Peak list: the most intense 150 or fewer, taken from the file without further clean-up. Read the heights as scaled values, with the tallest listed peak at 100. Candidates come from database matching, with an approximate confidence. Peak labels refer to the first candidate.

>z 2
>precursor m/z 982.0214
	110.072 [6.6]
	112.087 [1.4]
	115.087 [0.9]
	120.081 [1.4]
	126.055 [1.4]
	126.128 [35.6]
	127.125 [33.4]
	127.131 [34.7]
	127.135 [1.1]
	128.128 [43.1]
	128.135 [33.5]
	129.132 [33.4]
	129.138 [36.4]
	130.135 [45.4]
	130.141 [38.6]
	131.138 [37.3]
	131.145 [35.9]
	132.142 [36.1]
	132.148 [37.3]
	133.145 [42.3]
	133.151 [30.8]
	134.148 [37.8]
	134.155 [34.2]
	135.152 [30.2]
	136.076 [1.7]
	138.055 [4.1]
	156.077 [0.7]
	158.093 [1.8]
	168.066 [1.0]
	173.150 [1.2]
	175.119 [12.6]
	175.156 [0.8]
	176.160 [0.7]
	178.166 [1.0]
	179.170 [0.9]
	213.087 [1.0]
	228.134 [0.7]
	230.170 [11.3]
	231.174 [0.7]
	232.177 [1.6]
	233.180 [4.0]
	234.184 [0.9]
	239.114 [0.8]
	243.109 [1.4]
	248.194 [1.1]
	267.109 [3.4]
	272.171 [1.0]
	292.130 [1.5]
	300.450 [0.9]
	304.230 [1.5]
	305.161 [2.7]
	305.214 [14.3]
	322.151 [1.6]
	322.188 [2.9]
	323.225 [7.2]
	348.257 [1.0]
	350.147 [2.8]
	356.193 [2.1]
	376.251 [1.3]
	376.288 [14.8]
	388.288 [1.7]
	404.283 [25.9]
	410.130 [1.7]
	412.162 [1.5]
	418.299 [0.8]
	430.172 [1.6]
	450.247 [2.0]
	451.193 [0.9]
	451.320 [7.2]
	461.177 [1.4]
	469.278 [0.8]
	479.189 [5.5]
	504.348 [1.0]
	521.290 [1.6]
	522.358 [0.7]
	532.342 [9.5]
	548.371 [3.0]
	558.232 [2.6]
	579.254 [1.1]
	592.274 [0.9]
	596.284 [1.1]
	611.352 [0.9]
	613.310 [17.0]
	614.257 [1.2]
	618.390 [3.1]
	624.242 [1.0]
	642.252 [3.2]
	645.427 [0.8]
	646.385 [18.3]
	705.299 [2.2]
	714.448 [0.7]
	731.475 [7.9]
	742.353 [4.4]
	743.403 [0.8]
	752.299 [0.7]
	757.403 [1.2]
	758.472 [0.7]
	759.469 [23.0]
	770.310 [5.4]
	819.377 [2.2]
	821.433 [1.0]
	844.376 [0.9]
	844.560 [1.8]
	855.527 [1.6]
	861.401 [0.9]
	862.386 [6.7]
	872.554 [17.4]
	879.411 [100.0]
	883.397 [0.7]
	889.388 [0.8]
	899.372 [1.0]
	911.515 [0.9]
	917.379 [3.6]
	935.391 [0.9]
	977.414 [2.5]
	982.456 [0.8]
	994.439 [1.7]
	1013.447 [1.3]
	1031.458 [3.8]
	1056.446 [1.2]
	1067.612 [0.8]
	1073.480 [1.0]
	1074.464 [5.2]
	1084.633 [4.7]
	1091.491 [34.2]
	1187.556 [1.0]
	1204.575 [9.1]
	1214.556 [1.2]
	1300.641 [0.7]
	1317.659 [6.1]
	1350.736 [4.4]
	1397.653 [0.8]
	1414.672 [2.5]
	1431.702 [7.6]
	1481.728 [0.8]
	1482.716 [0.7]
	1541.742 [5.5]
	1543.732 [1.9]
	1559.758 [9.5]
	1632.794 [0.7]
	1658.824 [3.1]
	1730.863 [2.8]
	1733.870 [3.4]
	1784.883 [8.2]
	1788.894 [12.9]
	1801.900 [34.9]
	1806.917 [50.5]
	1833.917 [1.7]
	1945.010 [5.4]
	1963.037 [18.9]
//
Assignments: y1 = 175.12 | y2 = 322.19 | y3 = 450.25 | y4 = 613.31 | y5 = 742.35 | y6 = 879.41 | y7 = 994.44 | y8 = 1091.49 | y9 = 1204.58 | y10 = 1317.66 | y11 = 1431.70 | y12 = 1559.76 | b1 = 404.28 | b2 = 532.34 | b3 = 646.39 | b4 = 759.47 | b5 = 872.55 | b7 = 1084.63 | b8++ = 611.35 | b9 = 1350.74 | b10++ = 757.40 | b11++ = 821.43 | y1-NH3 = 158.09 | y2-NH3 = 305.16 | y4-NH3 = 596.28 | y6-H2O = 861.40 | y6-NH3 = 862.39 | y7-NH3 = 977.41 | y8-H2O = 1073.48 | y8-NH3 = 1074.46 | y9-NH3 = 1187.56 | y10-NH3 = 1300.64 | y11-NH3 = 1414.67 | y12-H2O = 1541.74 | b5-NH3 = 855.53 | b7-NH3 = 1067.61 | a1 = 376.29 | a2 = 504.35 | a3 = 618.39 | a4 = 731.48 | a5 = 844.56 | precursor = 1963.04 | internal PD = 213.09 | internal NL = 228.13 | internal HE-CO = 239.11 | internal QN = 243.11 | internal HE = 267.11 | internal YQ = 292.13 | internal PDH = 350.15 | internal QNL = 356.19 | internal HEY-H2O = 412.16 | internal HEY = 430.17 | internal QNLL = 469.28 | internal PDHE = 479.19 | internal HEYQ = 558.23 | internal PDHEY = 642.25 | internal PDHEYQ = 770.31 | H immonium = 110.07 | R-NH3 immonium = 112.09 | F immonium = 120.08 | Y immonium = 136.08 | cleaved tag = 305.21 | reporter ion = 126.13 | reporter ion = 127.13 | reporter ion = 127.13 | reporter ion = 127.14 | reporter ion = 128.13 | reporter ion = 128.14 | reporter ion = 129.13 | reporter ion = 129.14 | reporter ion = 130.14 | reporter ion = 130.14 | reporter ion = 131.14 | reporter ion = 131.15 | reporter ion = 132.14 | reporter ion = 132.15 | reporter ion = 133.15 | reporter ion = 133.15 | reporter ion = 134.15 | reporter ion = 134.16 | reporter ion = 135.15
What it could be:
* (+304.21)-VQNLLPDHEYQFR - 0.99
Formula: C83[13C]7H136N22[15N]2O25
Mass error: -0.1 ppm
Matched intensity: 83%
Bonds covered: 12 of 12
Protein's organism: Homo sapiens

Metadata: The biological material was derived from Homo sapiens. Digested with trypsin. MS instrument: Q Exactive HF-X. Note that fragments of known charge are reported as if singly charged.